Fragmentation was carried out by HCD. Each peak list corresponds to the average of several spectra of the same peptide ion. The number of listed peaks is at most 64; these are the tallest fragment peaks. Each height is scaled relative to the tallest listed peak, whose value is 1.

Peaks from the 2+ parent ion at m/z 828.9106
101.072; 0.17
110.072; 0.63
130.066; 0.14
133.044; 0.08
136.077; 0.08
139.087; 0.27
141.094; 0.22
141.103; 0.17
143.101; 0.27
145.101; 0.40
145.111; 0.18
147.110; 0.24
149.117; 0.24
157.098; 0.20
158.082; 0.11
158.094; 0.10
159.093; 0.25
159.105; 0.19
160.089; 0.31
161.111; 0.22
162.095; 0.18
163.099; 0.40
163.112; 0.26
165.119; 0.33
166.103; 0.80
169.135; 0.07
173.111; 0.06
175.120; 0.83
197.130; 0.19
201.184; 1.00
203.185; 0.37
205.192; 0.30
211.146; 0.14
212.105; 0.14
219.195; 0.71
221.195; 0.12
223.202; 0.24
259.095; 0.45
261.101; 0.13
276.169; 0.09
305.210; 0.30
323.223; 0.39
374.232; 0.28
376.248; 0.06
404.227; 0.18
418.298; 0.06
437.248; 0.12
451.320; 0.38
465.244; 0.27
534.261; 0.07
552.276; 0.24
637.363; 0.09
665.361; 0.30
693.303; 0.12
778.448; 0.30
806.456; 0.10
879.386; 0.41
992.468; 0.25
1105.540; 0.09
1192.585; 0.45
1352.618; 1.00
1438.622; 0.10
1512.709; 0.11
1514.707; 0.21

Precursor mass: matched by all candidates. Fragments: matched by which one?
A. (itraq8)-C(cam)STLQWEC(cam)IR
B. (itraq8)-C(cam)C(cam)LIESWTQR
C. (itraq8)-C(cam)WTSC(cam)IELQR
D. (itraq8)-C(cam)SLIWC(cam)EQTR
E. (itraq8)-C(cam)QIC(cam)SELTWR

Answer: D ((itraq8)-C(cam)SLIWC(cam)EQTR). Looking at matched b and y ions, we get 5 for A, 4 for B, 3 for C, 12 for D and 3 for E.

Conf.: 0.99
Ions assigned: 175.120 (y1); 276.169 (y2); 404.227 (y3); 693.303 (y5); 879.386 (y6); 992.468 (y7); 1105.540 (y8); 1192.585 (y9); 465.244 (b1); 552.276 (b2); 665.361 (b3); 778.448 (b4); 158.094 (y1-NH3); 534.261 (b2-H2O); 437.248 (a1); 637.363 (a3); 101.072 (imm(Q)); 133.044 (imm(C(cam))); 159.093 (imm(W)); 305.210 (intact tag)